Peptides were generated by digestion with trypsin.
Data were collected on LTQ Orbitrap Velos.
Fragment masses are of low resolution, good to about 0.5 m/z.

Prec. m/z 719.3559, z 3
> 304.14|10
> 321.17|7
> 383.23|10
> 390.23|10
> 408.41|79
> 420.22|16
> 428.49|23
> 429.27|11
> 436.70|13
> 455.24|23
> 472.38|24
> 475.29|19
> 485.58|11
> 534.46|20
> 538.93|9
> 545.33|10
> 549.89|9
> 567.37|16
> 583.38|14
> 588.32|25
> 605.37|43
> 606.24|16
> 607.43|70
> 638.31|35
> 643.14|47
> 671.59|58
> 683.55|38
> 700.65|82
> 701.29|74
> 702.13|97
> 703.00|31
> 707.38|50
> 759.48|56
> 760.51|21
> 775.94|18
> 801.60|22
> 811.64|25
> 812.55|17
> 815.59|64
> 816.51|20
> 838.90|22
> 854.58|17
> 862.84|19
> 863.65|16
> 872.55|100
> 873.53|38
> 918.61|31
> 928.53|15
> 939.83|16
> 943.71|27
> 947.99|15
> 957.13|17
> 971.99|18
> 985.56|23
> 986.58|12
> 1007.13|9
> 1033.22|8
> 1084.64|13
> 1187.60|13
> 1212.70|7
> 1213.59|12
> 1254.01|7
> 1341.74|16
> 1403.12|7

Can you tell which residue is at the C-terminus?
Arginine (R).

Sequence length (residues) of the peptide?
20 amino acid residues.

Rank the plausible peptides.
  IM[Oxidation]DVLGNPIDEAGPIATEER | confident, 99%

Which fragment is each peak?
304.14 = y2 | 408.41 = y7++ | 472.38 = y9++ | 475.29 = b4 | 588.32 = b5 or y5-NH3 | 605.37 = y5 | 606.24 = y5 iso1 | 607.43 = b11++ | 643.14 = b12++ | 671.59 = b13++ | 759.48 = b7 | 760.51 = b7 iso1 | 815.59 = y7 | 816.51 = y7 iso1 | 862.84 = b17++ | 872.55 = y8 | 873.53 = y8 iso1 | 943.71 = y9 | 1084.64 = b10 | 1187.60 = y11 | 1213.59 = b11 | 1341.74 = b13

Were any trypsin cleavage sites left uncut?
No, none.

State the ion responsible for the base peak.
mz=872.55; ion=y8; description=the last 8 residues (GPIATEER), charge 1+

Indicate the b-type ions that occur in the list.
b4, b7, b10, b11, b12, b13 and b17.

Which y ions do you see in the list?
y2, y5, y7, y8, y9 and y11.